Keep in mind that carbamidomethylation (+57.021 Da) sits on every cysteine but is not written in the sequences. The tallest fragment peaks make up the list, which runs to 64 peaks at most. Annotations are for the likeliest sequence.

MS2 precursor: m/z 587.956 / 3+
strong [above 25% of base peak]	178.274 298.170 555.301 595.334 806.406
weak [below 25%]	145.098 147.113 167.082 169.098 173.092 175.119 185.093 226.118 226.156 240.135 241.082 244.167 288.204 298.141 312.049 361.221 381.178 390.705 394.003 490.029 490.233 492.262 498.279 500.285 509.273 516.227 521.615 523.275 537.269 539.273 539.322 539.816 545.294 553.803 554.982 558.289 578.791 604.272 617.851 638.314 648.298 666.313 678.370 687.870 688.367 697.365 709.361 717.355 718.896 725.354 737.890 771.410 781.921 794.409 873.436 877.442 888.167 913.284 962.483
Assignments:
145.098,a2
173.092,b2
175.119,y1
298.170,y5++
361.221,y3
498.279,y4
553.803,y10-H3PO4++
555.301,precursor-H3PO4+++
558.289,b5
595.334,y5
617.851,y11-H3PO4++
678.370,y6-H3PO4
781.921,y14-H3PO4++
873.436,b8
Peptide: TAQEKDSLIT[Phospho]PHVSR
Assignment confidence: confident, 98%
Modified residues: phosphorylation on T10
Chemical formula: C71H121N22O28P
Theoretical neutral mass: 1760.8458 Da
Explained intensity: 27%
Bonds covered: 7 of 14

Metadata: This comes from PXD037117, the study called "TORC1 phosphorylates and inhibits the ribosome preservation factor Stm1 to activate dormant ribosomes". Species in the dataset: Saccharomyces cerevisiae and Homo sapiens. The sample: extract: phosphopeptides (Fe(III)-IMAC enrichment). Measured on Orbitrap Fusion Lumos.